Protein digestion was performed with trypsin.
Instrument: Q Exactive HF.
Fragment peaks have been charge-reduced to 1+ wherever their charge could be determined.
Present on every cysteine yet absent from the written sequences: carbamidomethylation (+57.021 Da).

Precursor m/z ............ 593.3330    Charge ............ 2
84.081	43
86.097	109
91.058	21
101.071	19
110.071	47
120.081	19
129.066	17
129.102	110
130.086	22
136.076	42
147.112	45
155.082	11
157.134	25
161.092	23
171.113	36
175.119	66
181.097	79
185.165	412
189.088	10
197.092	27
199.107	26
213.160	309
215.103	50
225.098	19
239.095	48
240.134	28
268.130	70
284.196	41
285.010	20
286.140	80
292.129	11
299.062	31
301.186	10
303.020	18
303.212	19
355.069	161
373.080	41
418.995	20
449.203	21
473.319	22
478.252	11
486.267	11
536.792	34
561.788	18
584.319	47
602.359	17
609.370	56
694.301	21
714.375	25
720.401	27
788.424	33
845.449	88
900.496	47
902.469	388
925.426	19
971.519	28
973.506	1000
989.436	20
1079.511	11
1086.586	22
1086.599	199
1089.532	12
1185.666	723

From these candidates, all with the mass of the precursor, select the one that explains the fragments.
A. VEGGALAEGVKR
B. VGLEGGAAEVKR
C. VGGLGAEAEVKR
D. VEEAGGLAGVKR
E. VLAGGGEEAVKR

It's E: VLAGGGEEAVKR. The b and y ions that match come to 4 for A, 4 for B, 4 for C, 3 for D and 11 for E.

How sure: 99%
Fragment matches:
175.119,y1 +R
303.212,y2 +K
473.319,y4 +AV
602.359,y5 +E
788.424,y7 +GE
845.449,y8 +G
902.469,y9 +G
973.506,y10 +A
1086.586,y11 +L
213.160,b2 +VL
284.196,b3 +A
714.375,y6-NH3
478.252,y10-H2O^2
185.165,a2
101.071,int(AG-CO)
129.066,int(AG)
171.113,int(AV)
84.081,K-NH3 immonium
86.097,L/I immonium